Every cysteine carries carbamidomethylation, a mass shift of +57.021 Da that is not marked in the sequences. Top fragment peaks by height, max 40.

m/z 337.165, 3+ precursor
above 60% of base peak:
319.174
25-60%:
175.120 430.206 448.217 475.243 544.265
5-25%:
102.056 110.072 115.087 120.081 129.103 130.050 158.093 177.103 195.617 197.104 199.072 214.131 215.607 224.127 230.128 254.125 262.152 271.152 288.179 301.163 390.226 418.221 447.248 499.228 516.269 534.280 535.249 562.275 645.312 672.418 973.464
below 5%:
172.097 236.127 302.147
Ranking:
  GRGFGSEGSR (firm)
Mods: none; Chemical formula: C40H64N16O15; Calculated monoisotopic mass: 1008.4737 Da; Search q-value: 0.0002; Species: Mus musculus
Labelled peaks: y3 (319.174), b6-H2O (544.265), b5 (475.243), y1 (175.120), y4 (448.217), y4-H2O (430.206), a6 (534.280), immonium E (102.056), immonium F (120.081), y2 (262.152), a4 (390.226), a5 (447.248), b6 (562.275), b4 (418.221), y1-NH3 (158.093), b2-NH3 (197.104), y3-H2O (301.163), b3 (271.152), y4-H2O++ (215.607), b3-NH3 (254.125), b2 (214.131), y5 (535.249), y3-NH3 (302.147)

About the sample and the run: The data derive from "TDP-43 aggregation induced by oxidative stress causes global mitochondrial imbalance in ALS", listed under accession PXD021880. Species of origin: Mus musculus. enzyme=trypsin. Instrument for these spectra: Q Exactive HF. The peak lists were processed by MaxQuant, which moves fragments of known charge to their 1+ m/z.